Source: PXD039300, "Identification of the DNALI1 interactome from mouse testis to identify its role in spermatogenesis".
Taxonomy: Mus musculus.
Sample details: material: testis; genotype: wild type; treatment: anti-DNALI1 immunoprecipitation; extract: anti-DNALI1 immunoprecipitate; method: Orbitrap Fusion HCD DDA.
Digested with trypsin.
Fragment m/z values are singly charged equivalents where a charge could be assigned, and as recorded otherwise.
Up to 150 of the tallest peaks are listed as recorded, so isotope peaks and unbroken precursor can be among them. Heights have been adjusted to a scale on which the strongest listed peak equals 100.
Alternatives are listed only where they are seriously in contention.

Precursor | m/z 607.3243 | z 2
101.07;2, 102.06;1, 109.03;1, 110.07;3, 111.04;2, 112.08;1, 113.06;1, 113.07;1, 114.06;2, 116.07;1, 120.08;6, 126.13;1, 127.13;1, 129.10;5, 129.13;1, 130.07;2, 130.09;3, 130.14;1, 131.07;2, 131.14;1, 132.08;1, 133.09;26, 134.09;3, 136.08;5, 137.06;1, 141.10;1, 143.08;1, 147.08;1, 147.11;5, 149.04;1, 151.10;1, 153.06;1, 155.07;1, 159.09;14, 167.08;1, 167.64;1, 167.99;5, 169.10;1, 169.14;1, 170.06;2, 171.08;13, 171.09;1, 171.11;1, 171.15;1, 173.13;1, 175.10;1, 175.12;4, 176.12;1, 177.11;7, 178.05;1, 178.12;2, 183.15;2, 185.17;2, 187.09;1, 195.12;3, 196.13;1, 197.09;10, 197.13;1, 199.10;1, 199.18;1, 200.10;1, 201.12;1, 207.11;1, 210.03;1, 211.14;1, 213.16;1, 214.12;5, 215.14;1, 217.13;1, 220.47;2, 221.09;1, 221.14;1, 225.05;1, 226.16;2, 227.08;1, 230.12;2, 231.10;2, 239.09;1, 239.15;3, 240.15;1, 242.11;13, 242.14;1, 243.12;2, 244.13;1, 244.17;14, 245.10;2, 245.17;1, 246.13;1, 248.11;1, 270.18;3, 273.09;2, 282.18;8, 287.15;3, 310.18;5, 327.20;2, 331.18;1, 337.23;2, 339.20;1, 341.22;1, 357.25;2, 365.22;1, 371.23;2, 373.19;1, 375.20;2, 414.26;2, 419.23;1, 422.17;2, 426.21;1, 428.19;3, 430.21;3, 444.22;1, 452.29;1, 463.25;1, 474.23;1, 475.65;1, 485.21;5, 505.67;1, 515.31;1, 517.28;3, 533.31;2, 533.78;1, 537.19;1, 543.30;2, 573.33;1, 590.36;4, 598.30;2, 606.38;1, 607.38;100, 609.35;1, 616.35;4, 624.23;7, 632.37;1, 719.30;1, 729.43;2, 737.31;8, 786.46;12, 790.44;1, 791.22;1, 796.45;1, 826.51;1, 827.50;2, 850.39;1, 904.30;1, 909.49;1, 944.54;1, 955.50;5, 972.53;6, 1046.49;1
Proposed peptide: [+42.0106]-AGAWGLVC[+57.0215]IPK, 99%
PTMs: acetylation on the N-terminus and carbamidomethylation on C8
Error: +1.3 ppm
Share of listed intensity explained: 28%
Bonds covered: 10 of 10
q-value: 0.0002
From protein: Isoform Nuclear of Transcription factor A, mitochondrial (Tfam, P40630-2)
Protein's organism: Mus musculus
Residues whose order the peaks leave open: none
Peaks accounted for: b1 at 114.06, y1-H2O at 129.10, y1-NH3 at 130.09, a2 at 143.08, y1 at 147.11, immonium W at 159.09, b2 at 171.08, a3 at 214.12, y2-H2O at 226.16, b3 at 242.11, y2 at 244.17, y2 M+1 at 245.17, y3 at 357.25, y6^2 at 365.22, internal LVC[+57.0215] at 373.19, b4 at 428.19, internal GLVC[+57.0215] at 430.21, b5 at 485.21, y4 at 517.28, b6 at 598.30, y5 at 616.35, y6 at 729.43, y7 at 786.46, y8-NH3 at 955.50, y8 at 972.53